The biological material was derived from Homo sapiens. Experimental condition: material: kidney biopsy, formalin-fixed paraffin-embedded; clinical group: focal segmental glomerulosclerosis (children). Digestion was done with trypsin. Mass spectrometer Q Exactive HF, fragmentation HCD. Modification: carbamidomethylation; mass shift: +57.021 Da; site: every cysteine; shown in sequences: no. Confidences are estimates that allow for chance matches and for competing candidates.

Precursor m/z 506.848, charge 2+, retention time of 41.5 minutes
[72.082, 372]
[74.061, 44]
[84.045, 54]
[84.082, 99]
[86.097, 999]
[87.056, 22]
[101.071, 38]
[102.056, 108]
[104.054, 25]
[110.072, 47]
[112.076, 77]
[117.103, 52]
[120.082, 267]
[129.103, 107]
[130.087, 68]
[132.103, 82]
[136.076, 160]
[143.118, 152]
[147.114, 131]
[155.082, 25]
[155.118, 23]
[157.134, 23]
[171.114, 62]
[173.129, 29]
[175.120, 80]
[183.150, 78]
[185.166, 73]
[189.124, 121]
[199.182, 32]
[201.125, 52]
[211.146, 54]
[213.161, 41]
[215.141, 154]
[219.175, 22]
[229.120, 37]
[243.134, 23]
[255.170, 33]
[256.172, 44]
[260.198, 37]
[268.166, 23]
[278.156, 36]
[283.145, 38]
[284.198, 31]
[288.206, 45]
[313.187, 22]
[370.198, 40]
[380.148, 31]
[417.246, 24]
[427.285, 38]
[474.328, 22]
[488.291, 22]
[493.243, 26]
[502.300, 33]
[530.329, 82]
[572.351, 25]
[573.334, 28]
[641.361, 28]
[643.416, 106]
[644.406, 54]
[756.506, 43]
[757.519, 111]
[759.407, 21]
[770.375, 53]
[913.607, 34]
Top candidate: VK[Formyl]GLILTLK
Confidence: 40%
Lower-ranked matches: [Formyl]-VKGLILTLK - 30%
Precursor neutral mass: 1011.681 Da
Matched peaks (best match): 86.097: Imm-L/I; 72.082: Imm-V; 147.114: y1; 757.519: y7; 129.103: y1-H2O; 84.082: Imm-K-NH3; 130.087: y1-NH3; 74.061: Imm-T; 260.198: y2; 913.607: y8; 284.198: internal-GLI; 313.187: b3; 474.328: y4